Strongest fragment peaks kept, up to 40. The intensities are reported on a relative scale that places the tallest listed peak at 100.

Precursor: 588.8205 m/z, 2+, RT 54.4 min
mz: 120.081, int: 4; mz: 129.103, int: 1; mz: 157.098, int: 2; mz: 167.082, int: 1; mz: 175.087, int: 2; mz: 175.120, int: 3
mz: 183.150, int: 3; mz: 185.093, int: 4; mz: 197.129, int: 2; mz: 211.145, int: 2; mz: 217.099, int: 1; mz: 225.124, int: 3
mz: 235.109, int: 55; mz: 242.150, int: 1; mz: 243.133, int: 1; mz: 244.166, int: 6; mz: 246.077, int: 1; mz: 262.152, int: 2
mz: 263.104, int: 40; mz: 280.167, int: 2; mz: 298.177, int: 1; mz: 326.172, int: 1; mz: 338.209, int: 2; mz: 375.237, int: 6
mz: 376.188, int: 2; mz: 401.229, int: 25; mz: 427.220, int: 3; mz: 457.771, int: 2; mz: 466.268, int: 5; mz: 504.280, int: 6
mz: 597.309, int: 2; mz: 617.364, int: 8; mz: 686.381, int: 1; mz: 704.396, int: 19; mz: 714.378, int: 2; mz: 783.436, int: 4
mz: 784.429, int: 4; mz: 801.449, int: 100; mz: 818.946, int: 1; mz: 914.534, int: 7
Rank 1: DFLPSLELSR [0.99]
PTMs: none | Elemental formula: C53H85N13O17 | Share of listed intensity explained: 91% | Protein match: Inositol polyphosphate 5-phosphatase OCRL (OCRL, Q01968) | Location: 560-569
Fragment matches:
mz: 120.081, int: 4 "imm. F"; mz: 129.103, int: 1 "none"; mz: 157.098, int: 2 "internal-PS-CO"; mz: 167.082, int: 1 "internal-PS-H2O"; mz: 175.087, int: 2 "none"; mz: 175.120, int: 3 "y1"
mz: 183.150, int: 3 "internal-LP-CO"; mz: 185.093, int: 4 "internal-PS"; mz: 197.129, int: 2 "none"; mz: 211.145, int: 2 "internal-LP"; mz: 217.099, int: 1 "none"; mz: 225.124, int: 3 "internal-LE-H2O"
mz: 235.109, int: 55 "a2"; mz: 242.150, int: 1 "none"; mz: 243.133, int: 1 "internal-LE"; mz: 244.166, int: 6 "none"; mz: 246.077, int: 1 "none"; mz: 262.152, int: 2 "y2"
mz: 263.104, int: 40 "b2"; mz: 280.167, int: 2 "internal-LPS-H2O"; mz: 298.177, int: 1 "internal-LPS"; mz: 326.172, int: 1 "none"; mz: 338.209, int: 2 "none"; mz: 375.237, int: 6 "y3"
mz: 376.188, int: 2 "b3"; mz: 401.229, int: 25 "y7 2+"; mz: 427.220, int: 3 "internal-PSLE"; mz: 457.771, int: 2 "y8 2+"; mz: 466.268, int: 5 "none"; mz: 504.280, int: 6 "y4"
mz: 597.309, int: 2 "none"; mz: 617.364, int: 8 "y5"; mz: 686.381, int: 1 "y6-H2O"; mz: 704.396, int: 19 "y6"; mz: 714.378, int: 2 "none"; mz: 783.436, int: 4 "y7-H2O"
mz: 784.429, int: 4 "y7-NH3"; mz: 801.449, int: 100 "y7"; mz: 818.946, int: 1 "none"; mz: 914.534, int: 7 "y8"

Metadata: Species of origin: Homo sapiens. Note that fragmentation was by HCD.